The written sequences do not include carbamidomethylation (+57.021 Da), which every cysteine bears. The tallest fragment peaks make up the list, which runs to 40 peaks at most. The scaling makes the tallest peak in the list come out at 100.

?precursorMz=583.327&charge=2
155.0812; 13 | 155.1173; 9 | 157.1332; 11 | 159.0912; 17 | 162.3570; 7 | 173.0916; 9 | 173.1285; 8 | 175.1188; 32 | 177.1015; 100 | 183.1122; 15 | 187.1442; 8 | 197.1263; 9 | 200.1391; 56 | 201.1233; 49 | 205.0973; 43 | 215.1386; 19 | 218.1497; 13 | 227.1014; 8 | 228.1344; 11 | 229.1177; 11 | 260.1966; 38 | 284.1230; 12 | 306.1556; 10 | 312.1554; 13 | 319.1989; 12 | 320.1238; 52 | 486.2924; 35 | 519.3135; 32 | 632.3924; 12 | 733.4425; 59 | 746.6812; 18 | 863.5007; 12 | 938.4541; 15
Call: GFDITIVTTAK [99%]
PTMs: none; Formula: C53H88N12O17; Monoisotopic mass: 1164.6390 Da; Share of listed intensity explained: 65%; Bond coverage: 7 of 10; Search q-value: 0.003; Precursor neutral mass: 1164.639 Da; Order not shown by the fragments: G1-F2, V7-T8, A10-K11
Peak labels: {"y2": 218.1497, "y3": 319.1989, "y5": 519.3135, "y6": 632.3924, "y7": 733.4425, "b2": 205.0973, "b3": 320.1238, "y2-H2O": 200.1391, "y2-NH3": 201.1233, "a2": 177.1015, "int(TA-H2O)": 155.0812, "int(TA)": 173.0916, "int(IT-CO)": 187.1442, "int(IT-H2O)": 197.1263, "int(IT)": 215.1386, "int(DI)": 229.1177}

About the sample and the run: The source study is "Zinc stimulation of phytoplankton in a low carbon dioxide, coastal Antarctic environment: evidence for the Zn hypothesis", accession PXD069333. Protein cleavage by trypsin. Analysis was carried out on Orbitrap Fusion.